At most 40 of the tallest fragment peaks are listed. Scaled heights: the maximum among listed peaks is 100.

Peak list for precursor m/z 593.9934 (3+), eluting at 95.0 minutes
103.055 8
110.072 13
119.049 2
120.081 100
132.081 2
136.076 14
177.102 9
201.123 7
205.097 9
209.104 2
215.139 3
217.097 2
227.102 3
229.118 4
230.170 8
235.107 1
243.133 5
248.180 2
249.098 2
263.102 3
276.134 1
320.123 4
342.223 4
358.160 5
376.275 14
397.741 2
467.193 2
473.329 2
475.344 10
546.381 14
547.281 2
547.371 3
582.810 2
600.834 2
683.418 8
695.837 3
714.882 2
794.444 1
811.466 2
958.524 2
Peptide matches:
1) FGFDIELFQHAVK(tmt) (confidence 99%)
Mods: a TMT 6/10/11-plex tag on K13; Elemental formula: C83[13C]4H127N18[15N]O21; Theoretical neutral mass: 1778.9558 Da; Mass error: +1.4 ppm; Measured neutral mass: 1778.958 Da; Order not fixed by the main ion series: F1-G2, F3-D4, I5-Q9
Fragment ions: 110.072 = immonium H, 120.081 = immonium F, 177.102 = a2, 201.123 = DI-CO internal, 205.097 = b2, 209.104 = HA internal, 215.139 = IE-CO internal, 229.118 = DI internal, 230.170 = whole tag, 235.107 = FD-CO internal, 243.133 = IE internal, 263.102 = FD internal, 276.134 = FQ internal, 320.123 = GFD internal, 342.223 = y4^2, 358.160 = DIE internal, 376.275 = y1, 397.741 = y5-NH3^2, 467.193 = b4, 475.344 = y2, 546.381 = y3

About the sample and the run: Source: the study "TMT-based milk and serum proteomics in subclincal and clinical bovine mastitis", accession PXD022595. organism=Bos taurus. The sample: material: serum. The peptides come from proteins digested with trypsin. The instrument used was Q Exactive.